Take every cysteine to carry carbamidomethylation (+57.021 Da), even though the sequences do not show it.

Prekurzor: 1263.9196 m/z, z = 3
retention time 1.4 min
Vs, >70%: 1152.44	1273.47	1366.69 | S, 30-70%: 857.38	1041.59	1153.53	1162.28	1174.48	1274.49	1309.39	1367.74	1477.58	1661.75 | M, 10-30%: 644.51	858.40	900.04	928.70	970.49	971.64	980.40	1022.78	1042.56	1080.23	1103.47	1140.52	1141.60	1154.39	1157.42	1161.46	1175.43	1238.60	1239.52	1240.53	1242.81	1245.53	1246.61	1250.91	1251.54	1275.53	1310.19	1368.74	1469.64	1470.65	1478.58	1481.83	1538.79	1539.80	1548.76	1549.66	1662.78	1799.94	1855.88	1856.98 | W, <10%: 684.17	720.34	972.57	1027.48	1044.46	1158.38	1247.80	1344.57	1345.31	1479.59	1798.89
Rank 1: DNPQFEENEAVPVYNTSGPYGDPEVAINVQQGLAK
Estimated confidence: high, 90%
Modified residues: none
Theoretical neutral mass: 3788.7806 Da
Matched intensity: 56%
Bond coverage: 14 of 34
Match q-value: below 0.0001
Residues whose order the peaks leave open: D1-E9, P12-V13, Y14-N15, T16-S17, P19-Y20, P23-E24, N28-K35
Interpreted peaks:
ion	m/z
y8	857.38
y8 13C	858.40
y17²⁺	900.04
y18²⁺	928.70
y9	970.49
y9 13C	971.64
y20²⁺	1022.78
y10	1041.59
y10 13C	1042.56
b9	1103.47
y11	1140.52
y11 13C	1141.60
b10-NH3	1157.42
b10-NH3 13C	1158.38
y22²⁺	1161.46
b10	1174.48
b10 13C	1175.43
b11	1273.47
b11 13C	1274.49
y26²⁺	1344.57
y13	1366.69
y13 13C	1367.74
b13	1469.64
b13 13C	1470.65
y14	1481.83
y15	1538.79
y15 13C	1539.80
y17	1798.89
y17 13C	1799.94
y18	1855.88
y18 13C	1856.98

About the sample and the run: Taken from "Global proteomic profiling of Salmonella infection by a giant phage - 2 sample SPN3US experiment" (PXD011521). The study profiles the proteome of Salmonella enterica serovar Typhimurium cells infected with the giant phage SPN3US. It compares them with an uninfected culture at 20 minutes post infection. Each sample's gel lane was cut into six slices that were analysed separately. Cells pelleted and boiled in SDS buffer; SDS-PAGE with six gel slices per lane; TCEP reduction, iodoacetamide alkylation, trypsin digestion; label-free HPLC-ESI-MS/MS on an LTQ Orbitrap Velos Pro. Protease: trypsin. The instrument was LTQ Orbitrap Velos. Fragment tolerance: 0.5 m/z.